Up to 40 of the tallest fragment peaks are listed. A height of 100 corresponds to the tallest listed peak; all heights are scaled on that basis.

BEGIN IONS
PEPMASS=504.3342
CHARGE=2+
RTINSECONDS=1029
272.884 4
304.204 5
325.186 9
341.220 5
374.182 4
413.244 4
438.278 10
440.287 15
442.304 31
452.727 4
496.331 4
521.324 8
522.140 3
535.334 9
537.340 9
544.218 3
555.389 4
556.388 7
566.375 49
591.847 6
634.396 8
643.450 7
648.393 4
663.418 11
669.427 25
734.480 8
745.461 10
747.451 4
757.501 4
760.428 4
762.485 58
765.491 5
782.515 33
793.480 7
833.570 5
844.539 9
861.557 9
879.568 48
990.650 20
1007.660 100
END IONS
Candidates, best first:
1. KPINLPVVK, 99%
Chemical formula: C48H86N12O11 | Calculated mass: 1006.6539 Da | Precursor error: -0.1 ppm | Matched intensity: 75% | Bond coverage: 8 of 8 | Observed mass: 1006.654 Da | Stretches of unproven order: none
Peak assignments: 325.186 is internal PIN, 341.220 is internal INL, 440.287 is y_8++, 442.304 is y_4+, 555.389 is y_5+, 566.375 is b_5+, 634.396 is internal PINLPV, 663.418 is b_6+, 669.427 is y_6+, 745.461 is b_7-NH3+, 762.485 is b_7+, 765.491 is y_7-NH3+, 782.515 is y_7+, 844.539 is b_8-NH3+, 861.557 is b_8+, 879.568 is y_8+, 1007.660 is parent+

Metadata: Organisms in this study: Caenorhabditis elegans and Homo sapiens. Conditions of this sample: strain: Flp-In T-REx 293 (HEK293-derived). The digesting enzyme was trypsin. MS used: timsTOF Pro.